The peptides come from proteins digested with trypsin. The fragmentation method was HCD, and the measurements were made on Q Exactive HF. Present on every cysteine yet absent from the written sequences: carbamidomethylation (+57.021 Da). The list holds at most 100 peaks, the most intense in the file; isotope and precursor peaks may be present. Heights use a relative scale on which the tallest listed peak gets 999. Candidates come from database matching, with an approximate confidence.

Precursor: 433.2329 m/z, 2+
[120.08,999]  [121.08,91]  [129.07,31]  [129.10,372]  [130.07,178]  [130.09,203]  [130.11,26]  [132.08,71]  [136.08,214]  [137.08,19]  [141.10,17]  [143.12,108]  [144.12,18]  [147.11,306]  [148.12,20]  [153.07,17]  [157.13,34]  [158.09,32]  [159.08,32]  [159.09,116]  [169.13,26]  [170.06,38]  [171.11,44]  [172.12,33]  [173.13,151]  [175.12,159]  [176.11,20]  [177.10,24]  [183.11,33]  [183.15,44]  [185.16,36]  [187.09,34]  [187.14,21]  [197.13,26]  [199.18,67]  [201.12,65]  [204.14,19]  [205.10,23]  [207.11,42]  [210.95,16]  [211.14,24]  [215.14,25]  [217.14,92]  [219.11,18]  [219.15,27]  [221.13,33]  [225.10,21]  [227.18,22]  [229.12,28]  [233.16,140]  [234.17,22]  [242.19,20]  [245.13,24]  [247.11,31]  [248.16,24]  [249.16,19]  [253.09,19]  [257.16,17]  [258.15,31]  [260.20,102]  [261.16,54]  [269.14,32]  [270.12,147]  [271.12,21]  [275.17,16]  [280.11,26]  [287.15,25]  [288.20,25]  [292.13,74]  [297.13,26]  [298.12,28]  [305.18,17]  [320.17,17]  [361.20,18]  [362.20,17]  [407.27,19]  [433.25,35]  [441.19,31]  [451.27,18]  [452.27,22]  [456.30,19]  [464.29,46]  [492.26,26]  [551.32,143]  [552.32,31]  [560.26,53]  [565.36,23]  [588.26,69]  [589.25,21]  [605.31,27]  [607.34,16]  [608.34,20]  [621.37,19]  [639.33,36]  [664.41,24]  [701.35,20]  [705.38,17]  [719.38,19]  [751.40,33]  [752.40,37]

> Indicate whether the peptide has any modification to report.
No, none.

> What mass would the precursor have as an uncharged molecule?
Computed: 864.451 Da. Method: (m/z − 1.00728) × 2.

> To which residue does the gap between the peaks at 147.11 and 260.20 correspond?
The spacing comes out at 113.09. That corresponds to leucine or isoleucine (L/I), residue mass 113.08.

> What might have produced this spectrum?
* QWSGFLK (0.99)

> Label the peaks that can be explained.
147.11 y1+, 260.20 y2+, 407.27 y3+, 464.29 y4+, 551.32 y5+, 129.10 y1-H2O+, 130.09 y1-NH3+, 242.19 y2-H2O+, 297.13 b2-H2O+, 298.12 b2-NH3+, 441.19 b4-H2O+, 588.26 b5-H2O+, 287.15 a2+, 292.13 internal-SGF, 120.08 immonium F, 159.09 immonium W, 121.08 immonium F 13C, 130.11 y1-H2O+ 13C, 148.12 y1+ 13C, 552.32 y5+ 13C

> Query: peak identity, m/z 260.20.
The ion at m/z 260.20 is y2+, corresponding to the last 2 residues (LK), charge 1+.

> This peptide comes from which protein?
Phospholipid scramblase (PLSCR1, A0A8V0Z0M0), residues 286 to 292.

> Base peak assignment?
It is immonium F at m/z 120.08: the immonium ion of phenylalanine.